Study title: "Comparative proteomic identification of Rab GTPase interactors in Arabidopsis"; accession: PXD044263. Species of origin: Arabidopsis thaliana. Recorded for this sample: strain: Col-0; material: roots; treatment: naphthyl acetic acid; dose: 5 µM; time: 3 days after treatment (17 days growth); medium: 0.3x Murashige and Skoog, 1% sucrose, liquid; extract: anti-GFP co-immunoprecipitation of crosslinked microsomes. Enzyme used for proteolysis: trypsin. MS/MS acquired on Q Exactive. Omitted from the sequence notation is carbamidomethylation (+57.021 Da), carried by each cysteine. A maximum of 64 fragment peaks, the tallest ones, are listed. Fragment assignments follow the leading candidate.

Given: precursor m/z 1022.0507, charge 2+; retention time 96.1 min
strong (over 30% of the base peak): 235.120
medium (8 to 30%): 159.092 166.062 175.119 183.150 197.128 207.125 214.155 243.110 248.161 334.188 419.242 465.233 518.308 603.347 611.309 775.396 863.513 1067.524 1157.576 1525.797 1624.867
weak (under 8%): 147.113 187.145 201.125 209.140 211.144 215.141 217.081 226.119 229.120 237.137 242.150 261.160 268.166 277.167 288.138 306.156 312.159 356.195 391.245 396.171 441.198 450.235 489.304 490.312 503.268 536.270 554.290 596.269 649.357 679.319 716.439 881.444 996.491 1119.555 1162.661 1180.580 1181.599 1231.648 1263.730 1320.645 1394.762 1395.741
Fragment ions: 147.113 y(1), 248.161 y(2), 489.304 y(4), 603.347 y(5), 716.439 y(6), 863.513 y(7), 1162.661 y(9), 1263.730 y(10), 1394.762 y(11), 1525.797 y(12), 1624.867 y(13), 419.242 b(4), 518.308 b(5), 649.357 b(6), 881.444 b(8), 1067.524 b(9), 1180.580 b(10), 391.245 a(4), 490.312 a(5), 306.156 int APH, 334.188 int PHV, 356.195 int LNQ, 465.233 int PHVM, 596.269 int PHVMM, 159.092 imm(W)
Top hit: IAPHVMMTWIFLNQITK
Assignment confidence: secure
Close rivals: none
Modified residues: none | Precursor error: +1.1 ppm | Bond coverage: 12 of 16 | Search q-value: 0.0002 | Neutral mass: 2042.087 Da